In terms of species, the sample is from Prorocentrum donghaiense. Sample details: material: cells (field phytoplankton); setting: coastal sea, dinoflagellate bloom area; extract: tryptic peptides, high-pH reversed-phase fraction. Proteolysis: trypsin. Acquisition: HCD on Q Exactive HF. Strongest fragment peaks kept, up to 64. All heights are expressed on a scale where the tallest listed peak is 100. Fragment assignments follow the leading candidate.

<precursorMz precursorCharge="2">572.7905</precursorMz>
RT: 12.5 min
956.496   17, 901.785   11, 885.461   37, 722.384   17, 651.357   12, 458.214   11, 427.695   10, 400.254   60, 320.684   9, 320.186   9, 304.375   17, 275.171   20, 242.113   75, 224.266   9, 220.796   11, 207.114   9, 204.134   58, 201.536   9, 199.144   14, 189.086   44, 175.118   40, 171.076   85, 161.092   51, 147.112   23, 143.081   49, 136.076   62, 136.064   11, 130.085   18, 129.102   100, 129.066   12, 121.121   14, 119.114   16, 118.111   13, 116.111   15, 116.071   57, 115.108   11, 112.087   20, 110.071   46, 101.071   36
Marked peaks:
  147.112 y1
  204.134 y2
  400.254 y4
  651.357 y6
  722.384 y7
  885.461 y8
  956.496 y9
  189.086 b2
  129.102 y1-H2O
  130.085 y1-NH3
  171.076 b2-H2O
  242.113 b3-H2O
  161.092 a2
  110.071 Imm-H
  136.076 Imm-Y
Interpretation: STAYANHPVGK - secure
Molecular formula: C50H77N15O16 | Backbone bonds with an ion: 7 of 10 | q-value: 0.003 | Protein match: Beta-glucosidase (PCOR1329_LOCUS9162, A0ABN9Q638) | Position in protein: 121-131 | Observed mass: 1143.566 Da | Termini: one end was not made by the enzyme | Order not shown by the fragments: S1-T2, N6-H7, P8-V9